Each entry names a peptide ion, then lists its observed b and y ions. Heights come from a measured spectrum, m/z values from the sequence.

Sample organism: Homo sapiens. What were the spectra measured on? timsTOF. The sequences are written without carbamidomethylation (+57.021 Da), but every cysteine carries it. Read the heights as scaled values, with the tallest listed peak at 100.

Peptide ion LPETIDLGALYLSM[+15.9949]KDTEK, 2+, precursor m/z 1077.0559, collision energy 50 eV
377.203 63 y3
441.234 85 b4
554.318 72 b5
620.325 91 y5
669.345 56 b6
767.360 100 y6
782.429 39 b7
839.451 50 b8
910.488 48 b9
967.477 30 y8
1023.572 59 b10
1130.540 64 y9
1186.635 62 b11
1243.624 56 y10
1371.682 29 y12
1484.766 37 y13
1599.793 51 y14

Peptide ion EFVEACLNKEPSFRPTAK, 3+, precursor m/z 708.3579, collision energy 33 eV
277.118 73 b2
360.214 57 y6++
376.187 52 b3
416.250 66 y4
452.256 85 y8++
505.229 20 b4
572.352 42 y5
576.266 35 b5
580.825 56 y10++
610.784 82 b10++
637.846 34 y11++
694.388 65 y12++
719.420 25 y6
736.297 56 b6
774.404 25 y13++
806.452 34 y7
809.922 49 y14++
874.443 49 y15++
903.505 42 y8
923.978 100 y16++
963.424 51 b8
988.980 38 b17++
997.512 48 y17++
1160.642 89 y10
1220.562 31 b10
1274.685 26 y11

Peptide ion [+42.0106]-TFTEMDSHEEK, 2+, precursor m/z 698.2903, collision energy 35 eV
291.134 44 b2
521.224 100 b4
542.257 67 y4
629.289 79 y5
652.265 36 b5
744.316 16 y6
875.356 37 y7
991.383 89 b8
1004.399 66 y8
1105.447 67 y9
1249.468 57 b10

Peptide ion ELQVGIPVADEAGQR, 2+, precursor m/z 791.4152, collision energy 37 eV
243.134 5 b2
303.178 7 y2
360.199 8 y3
371.193 27 b3
431.236 6 y4
470.261 15 b4
527.282 40 b5
560.279 5 y5
640.366 58 b6
675.306 11 y6
737.419 4 b7
746.343 7 y7
836.488 2 b8
845.411 3 y8
942.464 100 y9
1055.548 6 y10
1112.569 13 y11
1151.594 5 b11
1211.638 8 y12
1339.696 5 y13
1452.781 2 y14

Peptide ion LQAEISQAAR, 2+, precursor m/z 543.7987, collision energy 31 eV
242.150 14 b2
246.156 12 y2
313.187 7 b3
317.193 13 y3
442.230 5 b4
445.252 12 y4
532.284 44 y5
555.314 7 b5
642.346 6 b6
645.368 38 y6
774.410 25 y7
841.441 6 b8
845.448 100 y8
973.506 4 y9

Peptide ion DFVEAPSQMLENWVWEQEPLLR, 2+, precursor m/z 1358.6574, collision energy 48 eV
362.171 83 b3
562.251 37 b5
627.382 75 y5
755.441 57 y6
1070.563 99 y8
1118.519 100 b10
1355.711 33 y10
1361.604 93 b12
1547.683 34 b13

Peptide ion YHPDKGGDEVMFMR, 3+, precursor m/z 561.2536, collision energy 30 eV
301.130 48 b2
398.182 38 b3
435.691 69 b8++
453.228 54 y3
584.268 24 y4
585.276 47 y10++
642.789 54 y11++
683.337 20 y5
691.316 100 y12++
755.347 37 b7
759.845 16 y13++
812.379 21 y6
870.374 31 b8
927.406 15 y7
984.428 38 y8
999.417 27 b9
1041.449 52 y9
1376.594 18 b12

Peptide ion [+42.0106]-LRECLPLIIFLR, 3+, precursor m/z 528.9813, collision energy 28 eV
301.142 34 b4++
331.223 25 y5++
357.684 41 b5++
406.210 30 b6++
435.271 29 y3
436.292 34 y7++
441.246 11 b3
462.752 28 b7++
548.355 90 y4
601.276 24 b4
661.440 48 y5
714.360 100 b5
774.524 26 y6
871.576 9 y7
924.497 40 b7
1037.581 21 b8
1150.665 10 b9

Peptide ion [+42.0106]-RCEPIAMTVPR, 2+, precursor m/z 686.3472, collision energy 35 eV
272.172 51 y2
472.288 44 y4
488.192 63 b3
603.328 28 y5
674.365 60 y6
698.329 30 b5
769.366 52 b6
787.449 44 y7
884.502 100 y8
1001.454 31 b8
1013.545 58 y9
1100.523 38 b9
1173.575 38 y10
1197.575 41 b10

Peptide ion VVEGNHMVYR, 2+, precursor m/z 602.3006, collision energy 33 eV
328.187 48 b3
338.182 51 y2
385.208 59 b4
437.251 36 y3
568.291 100 y4
636.310 51 b6
705.350 85 y5
767.350 47 b7
819.393 26 y6
876.414 37 y7
1005.457 43 y8
1029.482 49 b9
1104.526 26 y9

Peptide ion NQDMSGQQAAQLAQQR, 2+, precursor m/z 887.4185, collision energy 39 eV
431.236 20 y3
489.176 53 b4
502.273 100 y4
576.208 48 b5
615.357 42 y5
743.416 61 y6
761.288 54 b7
814.453 41 y7
885.490 56 y8
889.347 30 b8
960.384 39 b9
1013.549 47 y9
1031.421 76 b10
1159.480 33 b11
1198.629 53 y11
1272.564 43 b12
1285.661 25 y12
1343.601 50 b13